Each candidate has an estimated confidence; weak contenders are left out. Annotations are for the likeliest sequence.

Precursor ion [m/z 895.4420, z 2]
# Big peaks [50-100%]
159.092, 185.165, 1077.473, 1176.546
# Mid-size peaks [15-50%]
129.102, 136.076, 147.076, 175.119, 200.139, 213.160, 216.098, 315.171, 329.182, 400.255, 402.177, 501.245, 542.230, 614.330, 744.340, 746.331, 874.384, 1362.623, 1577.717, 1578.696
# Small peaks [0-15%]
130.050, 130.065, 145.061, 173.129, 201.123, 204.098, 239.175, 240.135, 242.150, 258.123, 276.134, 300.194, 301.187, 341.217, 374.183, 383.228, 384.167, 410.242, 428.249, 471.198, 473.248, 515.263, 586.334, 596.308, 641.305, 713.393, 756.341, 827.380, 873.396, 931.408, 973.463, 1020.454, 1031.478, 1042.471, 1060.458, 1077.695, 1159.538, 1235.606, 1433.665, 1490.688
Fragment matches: y10 (1077.473) | a2 (185.165) | W immonium (159.092) | y11 (1176.546) | b2 (213.160) | y12 (1362.623) | y7 (744.340) | y15 (1577.717) | int SGAW (402.177) | int LSGA (329.182) | int SGA (216.098) | b6 (614.330) | a5 (400.255) | y1 (147.076) | int LS-CO (173.129) | y2 (204.098) | b5 (428.249) | y8 (873.396) | int LS (201.123) | b7 (713.393) | int GFEH (471.198) | a6 (586.334) | y13 (1433.665) | y10-NH3 (1060.458) | y9 (1020.454) | b5-H2O (410.242) | y14 (1490.688) | int AW (258.123) | int FQ (276.134) | y1-NH3 (130.050) | int SG (145.061) | b6-H2O (596.308) | b3 (300.194)
Candidates, best first:
1. VLSGAWVGFEHAGFQGQ (very strong, 99%)
Formula: C83H116N22O23
Matched intensity: 65%
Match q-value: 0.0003
Protein: Beta-crystallin A4 (CRYBA4, P53673)
Protein's organism: Homo sapiens
Observed mass: 1788.869 Da

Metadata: Sample organism: Homo sapiens. Conditions of this sample: material: lens fiber cells; extract: urea-insoluble fraction; lens region: cortex. Enzyme: trypsin. Instrument used: Q Exactive. Fragmentation used: HCD.